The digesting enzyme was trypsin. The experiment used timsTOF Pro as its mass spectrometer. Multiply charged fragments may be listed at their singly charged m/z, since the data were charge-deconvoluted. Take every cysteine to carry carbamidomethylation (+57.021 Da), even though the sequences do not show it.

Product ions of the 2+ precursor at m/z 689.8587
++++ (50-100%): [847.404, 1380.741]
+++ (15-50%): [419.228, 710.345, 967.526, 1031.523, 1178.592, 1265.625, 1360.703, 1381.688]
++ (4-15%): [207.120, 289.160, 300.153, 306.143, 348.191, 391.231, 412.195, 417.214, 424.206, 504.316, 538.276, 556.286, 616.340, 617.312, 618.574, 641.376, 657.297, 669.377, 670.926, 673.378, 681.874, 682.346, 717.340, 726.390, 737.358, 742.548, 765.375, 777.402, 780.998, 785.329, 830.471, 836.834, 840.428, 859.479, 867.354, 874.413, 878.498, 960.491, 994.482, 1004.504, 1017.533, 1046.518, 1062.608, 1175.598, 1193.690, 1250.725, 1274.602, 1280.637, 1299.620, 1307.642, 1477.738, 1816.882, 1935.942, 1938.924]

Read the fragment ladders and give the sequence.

Precursor: m/z 689.8587; charge: 2+; neutral mass: 1377.703 Da.

y series, reading in from the C-terminus, initial value water plus a proton (19.018):
y(n) 710.345: +691.327 = a gap (residues unknown)
y(n) 847.404: +137.059 = H
y(n) 960.491: +113.087 = L/I
y(n) 1031.523: +71.032 = A
y(n) 1178.592: +147.069 = F
y(n) 1265.625: +87.033 = S
Going from the last y ion to the whole peptide (MH+): 113.09 = L/I

We read the b series from the N-terminus, starting from a proton (1.007):
b(n) 348.191: +347.184 = a gap (residues unknown)
b(n) 419.228: +71.037 = A
b(n) 669.377: +250.149 = possibly H + L/I (order not shown)
b(n) 726.390: +57.013 = G
b(n) 840.428: +114.038 = N
From the last b ion to the whole peptide (MH+, less water): 520.27 = a gap (residues unknown)

Result: LSFALHGN{520.27}, incomplete where a mass is shown. Each L may be isoleucine.

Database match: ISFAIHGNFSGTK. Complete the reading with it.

FSGTK weighs 520.265, for the gap of 520.27.
The peptide's calculated mass is 1377.704 Da.

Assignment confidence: confident
Identified fragments: y8 (847.404), y7 (710.345), y12 (1265.625), y10 (1031.523), y11 (1178.592), b4 (419.228), b6 (669.377), internal SFA (306.143), y9 (960.491), b3 (348.191), a6 (641.376), b7 (726.390), y8(2+) (424.206), a4 (391.231), b8 (840.428)